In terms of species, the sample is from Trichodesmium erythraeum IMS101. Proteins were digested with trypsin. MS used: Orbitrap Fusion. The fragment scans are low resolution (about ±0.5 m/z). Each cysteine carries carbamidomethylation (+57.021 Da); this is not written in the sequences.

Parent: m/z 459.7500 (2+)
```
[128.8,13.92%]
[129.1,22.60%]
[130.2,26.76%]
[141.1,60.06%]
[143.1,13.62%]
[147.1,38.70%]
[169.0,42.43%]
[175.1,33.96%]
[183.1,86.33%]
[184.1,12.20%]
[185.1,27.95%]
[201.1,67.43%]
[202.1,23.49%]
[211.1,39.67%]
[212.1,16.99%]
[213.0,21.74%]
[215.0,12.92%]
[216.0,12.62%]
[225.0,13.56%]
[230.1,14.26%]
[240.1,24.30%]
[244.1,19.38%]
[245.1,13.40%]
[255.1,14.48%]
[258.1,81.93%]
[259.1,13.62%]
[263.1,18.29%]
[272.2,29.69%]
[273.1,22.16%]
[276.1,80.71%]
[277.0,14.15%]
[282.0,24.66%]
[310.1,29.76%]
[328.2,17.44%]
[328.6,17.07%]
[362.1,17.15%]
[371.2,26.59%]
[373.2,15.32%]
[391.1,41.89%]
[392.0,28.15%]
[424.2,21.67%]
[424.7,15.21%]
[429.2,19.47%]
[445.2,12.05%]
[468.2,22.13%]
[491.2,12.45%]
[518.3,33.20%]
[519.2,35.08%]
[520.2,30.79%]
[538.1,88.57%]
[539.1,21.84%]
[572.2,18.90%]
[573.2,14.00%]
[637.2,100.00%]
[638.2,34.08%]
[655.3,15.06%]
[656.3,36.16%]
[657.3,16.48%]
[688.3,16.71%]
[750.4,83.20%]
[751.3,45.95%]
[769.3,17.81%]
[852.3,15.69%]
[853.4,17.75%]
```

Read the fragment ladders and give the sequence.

Precursor record: m/z 459.7500 | charge 2+ | neutral mass 917.485 Da.

y ladder as read from the C-terminus, with water plus a proton (19.018) as the base:
y1 147.1: +128.1 = K/Q
y2 276.1: +129.0 = E
y3 391.1: +115.0 = D
y4 538.1: +147.0 = F
y5 637.2: +99.1 = V
y6 750.4: +113.2 = L/I
Delta (MH+ - last y): 168.1 = a gap that fits A + P (order open)

b series read N-terminus first; origin at a proton (1.007):
b2 169.0: +168.0 = a gap that fits A + P (order open)
b3 282.0: +113.0 = L/I

The steps fix <168.0>LVFDE(K/Q), where a mass stands for residues that they leave open. Mass does not tell L from I, so L stands for either.

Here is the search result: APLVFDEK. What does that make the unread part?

168.0 Da is AP, whose residues add up to 168.090.
The whole peptide comes to 917.486 Da, against 917.485 measured.

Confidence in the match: 99%
Ion assignments: y5 at 637.2 | y4 at 538.1 | y6 at 750.4 | y2 at 276.1 | a2 at 141.1 | y6 iso1 at 751.3 | b2 at 169.0 | y3 at 391.1 | y1 at 147.1 | y5 iso1 at 638.2 | b3 at 282.0 | y1-H2O at 129.1 | y4 iso1 at 539.1 | y7++ at 424.2 | y3-H2O at 373.2